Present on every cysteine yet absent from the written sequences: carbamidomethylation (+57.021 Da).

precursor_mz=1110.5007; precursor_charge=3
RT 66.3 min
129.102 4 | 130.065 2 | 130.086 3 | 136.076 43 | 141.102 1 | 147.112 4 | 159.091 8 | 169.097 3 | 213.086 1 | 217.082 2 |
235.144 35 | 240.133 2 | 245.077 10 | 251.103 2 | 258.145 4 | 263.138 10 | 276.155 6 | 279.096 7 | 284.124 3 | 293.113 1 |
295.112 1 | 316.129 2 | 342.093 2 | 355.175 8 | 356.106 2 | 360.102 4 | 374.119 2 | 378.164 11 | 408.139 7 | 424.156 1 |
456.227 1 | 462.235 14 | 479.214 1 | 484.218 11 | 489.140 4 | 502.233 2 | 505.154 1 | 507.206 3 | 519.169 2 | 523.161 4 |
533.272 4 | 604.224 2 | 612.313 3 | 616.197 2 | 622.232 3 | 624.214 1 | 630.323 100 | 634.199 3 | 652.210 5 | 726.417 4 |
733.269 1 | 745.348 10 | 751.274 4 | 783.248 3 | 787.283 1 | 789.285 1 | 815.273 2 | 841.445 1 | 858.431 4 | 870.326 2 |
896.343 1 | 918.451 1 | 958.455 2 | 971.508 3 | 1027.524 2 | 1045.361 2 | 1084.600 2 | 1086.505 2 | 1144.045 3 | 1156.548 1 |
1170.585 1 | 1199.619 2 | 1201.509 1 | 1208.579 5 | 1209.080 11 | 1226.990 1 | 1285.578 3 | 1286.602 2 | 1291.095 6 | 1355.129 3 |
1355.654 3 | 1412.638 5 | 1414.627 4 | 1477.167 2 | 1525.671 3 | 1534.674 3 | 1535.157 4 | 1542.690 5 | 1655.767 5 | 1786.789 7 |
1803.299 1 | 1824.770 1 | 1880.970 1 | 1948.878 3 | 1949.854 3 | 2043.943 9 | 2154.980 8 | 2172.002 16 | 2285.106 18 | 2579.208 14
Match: VYDEDEYMIQEEEWDRDLLLDPAWEK
Match probability: 0.99
Also possible: n/a
Modifications: none
Molecular formula: C149H213N33O52S
Calculated mass: 3328.4758 Da
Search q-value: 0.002
Protein match: Alpha-actinin-2 (Actn2, Q9JI91)
Neutral mass: 3328.480 Da
Residues the ladder does not order: V1-Y2, E11-R16
Peak assignments:
ion	m/z
y1	147.11
y2	276.16
y3	462.24
y4	533.27
y5	630.32
y6	745.35
y7	858.43
y8	971.51
y9	1084.60
y10	1199.62
y16	2043.94
y17	2172.00
y17++	1086.51
y18	2285.11
y19++	1208.58
y20	2579.21
b2	263.14
b3	378.16
b4	507.21
b5	622.23
b6	751.27
b8	1045.36
y1-H2O	129.10
y1-NH3	130.09
y2-H2O	258.15
y5-H2O	612.31
y17-NH3	2154.98
y24-NH3++	1525.67
b5-H2O	604.22
b6-H2O	733.27
a2	235.14
a4	479.21
int. PA-CO	141.10
int. PA	169.10
int. DP	213.09
int. DE-CO	217.08
int. DE	245.08
int. YD-CO	251.10
int. YD	279.10
int. DPA	284.12
int. EY	293.11
int. YM	295.11
int. EW	316.13
int. DED-H2O	342.09
int. PAW	355.18
int. EDE-H2O	356.11
int. DED	360.10
int. EDE	374.12
int. YDE	408.14
int. PAWE	484.22
int. MIQE	502.23
int. YDED	523.16
immonium Y	136.08
immonium W	159.09
y19++ isotope	1209.08

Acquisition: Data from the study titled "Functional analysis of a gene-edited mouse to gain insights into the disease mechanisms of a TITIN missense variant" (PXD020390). The sample derives from Mus musculus. The study characterises a CRISPR-edited mouse carrying the titin A178D missense variant, which is linked to non-compaction and dilated cardiomyopathy, to find the disease mechanism. Unsupervised proteomics compared hearts from wild-type and homozygous A178D littermates, with the myofilament and cytoplasmic protein fractions analysed separately. Sample conditions: material: heart. Cleavage enzyme: trypsin. Source instrument: Q Exactive.